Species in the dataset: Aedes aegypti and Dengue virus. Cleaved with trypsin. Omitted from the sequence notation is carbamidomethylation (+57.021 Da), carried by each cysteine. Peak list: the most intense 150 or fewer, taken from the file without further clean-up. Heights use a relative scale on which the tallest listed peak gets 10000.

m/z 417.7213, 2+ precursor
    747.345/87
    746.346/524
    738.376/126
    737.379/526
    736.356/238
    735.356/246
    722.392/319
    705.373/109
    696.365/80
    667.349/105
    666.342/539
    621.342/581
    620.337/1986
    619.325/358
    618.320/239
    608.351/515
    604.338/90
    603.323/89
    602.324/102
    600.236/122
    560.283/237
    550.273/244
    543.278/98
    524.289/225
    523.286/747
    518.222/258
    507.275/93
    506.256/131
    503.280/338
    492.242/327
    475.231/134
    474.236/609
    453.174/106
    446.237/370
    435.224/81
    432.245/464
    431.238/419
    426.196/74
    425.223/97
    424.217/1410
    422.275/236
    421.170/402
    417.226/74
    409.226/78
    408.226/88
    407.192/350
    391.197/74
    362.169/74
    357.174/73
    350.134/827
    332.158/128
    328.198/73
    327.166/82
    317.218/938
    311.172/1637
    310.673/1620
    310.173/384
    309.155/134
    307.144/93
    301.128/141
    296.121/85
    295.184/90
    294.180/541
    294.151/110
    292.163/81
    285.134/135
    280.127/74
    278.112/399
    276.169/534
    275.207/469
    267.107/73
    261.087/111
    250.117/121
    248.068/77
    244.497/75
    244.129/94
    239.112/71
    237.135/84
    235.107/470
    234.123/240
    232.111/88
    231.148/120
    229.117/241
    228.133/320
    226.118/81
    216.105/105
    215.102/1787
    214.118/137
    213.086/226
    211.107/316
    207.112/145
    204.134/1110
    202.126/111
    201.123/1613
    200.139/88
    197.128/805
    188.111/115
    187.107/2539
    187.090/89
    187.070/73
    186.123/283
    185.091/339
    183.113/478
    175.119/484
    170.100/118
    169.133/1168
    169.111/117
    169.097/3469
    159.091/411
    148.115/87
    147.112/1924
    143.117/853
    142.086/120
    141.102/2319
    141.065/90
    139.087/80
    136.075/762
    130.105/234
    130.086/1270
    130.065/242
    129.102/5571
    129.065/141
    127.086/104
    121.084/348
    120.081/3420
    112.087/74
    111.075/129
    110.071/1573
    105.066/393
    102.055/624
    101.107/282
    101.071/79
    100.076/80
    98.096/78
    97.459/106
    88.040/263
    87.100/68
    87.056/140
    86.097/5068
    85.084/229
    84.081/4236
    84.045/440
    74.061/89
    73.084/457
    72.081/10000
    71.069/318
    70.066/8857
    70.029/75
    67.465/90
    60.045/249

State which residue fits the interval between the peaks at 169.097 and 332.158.
That is a gap of 163.061, so it matches tyrosine (Y) (residue mass 163.063).

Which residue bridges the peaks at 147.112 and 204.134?
The interval measures 57.022 and matches glycine (G), residue mass 57.021.

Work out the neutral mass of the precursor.
By the relation M = (m/z − 1.00728) × 2, M is 833.428 Da.

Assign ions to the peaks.
147.112 y1 +K; 204.134 y2 +G; 317.218 y3 +L; 432.245 y4 +D; 503.280 y5 +A; 666.342 y6 +Y; 737.379 y7 +A; 169.097 b2 +PA; 332.158 b3 +Y; 518.222 b5 +AD; 129.102 y1-H2O; 130.086 y1-NH3; 186.123 y2-H2O; 187.107 y2-NH3; 141.102 a2; 350.134 YAD internal; 357.174 ADLG internal; 421.170 AYAD internal; 70.066 imm. P; 84.081 imm. K-NH3; 86.097 imm. L/I; 88.040 imm. D; 101.107 imm. K; 136.075 imm. Y; 71.069 imm. P isotope; 85.084 imm. K-NH3 isotope; 87.100 imm. L/I isotope; 130.105 y1-H2O isotope; 148.115 y1 isotope; 170.100 b2 isotope; 188.111 y2-NH3 isotope; 667.349 y6 isotope; 738.376 y7 isotope

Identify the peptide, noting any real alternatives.
PAYADLGK
Reliability: 0.99